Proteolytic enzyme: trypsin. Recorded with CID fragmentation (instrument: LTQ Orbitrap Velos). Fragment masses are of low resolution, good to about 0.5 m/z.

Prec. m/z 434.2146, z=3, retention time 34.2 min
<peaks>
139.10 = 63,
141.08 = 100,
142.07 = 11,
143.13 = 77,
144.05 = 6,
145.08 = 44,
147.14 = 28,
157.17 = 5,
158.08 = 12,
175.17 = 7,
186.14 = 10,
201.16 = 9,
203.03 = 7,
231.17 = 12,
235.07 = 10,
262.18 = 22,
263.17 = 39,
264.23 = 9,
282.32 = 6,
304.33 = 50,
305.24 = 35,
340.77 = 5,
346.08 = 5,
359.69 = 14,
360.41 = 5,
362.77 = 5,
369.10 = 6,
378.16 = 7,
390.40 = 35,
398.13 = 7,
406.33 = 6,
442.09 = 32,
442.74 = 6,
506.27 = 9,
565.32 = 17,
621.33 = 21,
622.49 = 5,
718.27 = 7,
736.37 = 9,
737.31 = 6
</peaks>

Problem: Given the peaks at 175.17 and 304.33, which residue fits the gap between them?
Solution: The peaks are 129.16 apart, matching glutamate (E) with residue mass 129.04.

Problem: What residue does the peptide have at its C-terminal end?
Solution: The residue is arginine (R).

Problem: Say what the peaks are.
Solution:
| m/z | ion |
|---|---|
| 157.17 | y1-H2O |
| 158.08 | y1-NH3 |
| 175.17 | y1 |
| 304.33 | y2 |
| 359.69 | y6-H2O²⁺ |
| 390.40 | a1 |
| 442.09 | b5²⁺ or y7²⁺ |
| 506.27 | y4 |
| 565.32 | b2 |
| 621.33 | y5 |
| 622.49 | y5 13C |
| 736.37 | y6 |
| 737.31 | y6 13C |

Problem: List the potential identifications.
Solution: {"(itraq8)-LFDDSDER": "99%"}

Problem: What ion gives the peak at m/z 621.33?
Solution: m/z 621.33, ion y5, the last 5 residues (DSDER), charge 1+.

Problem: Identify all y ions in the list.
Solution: y1, y2, y4, y5 and y6.

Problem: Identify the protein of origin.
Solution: 17S U2 SnRNP complex component HTATSF1 (Htatsf1, A6KSQ2, Rattus norvegicus), residues 739 to 746.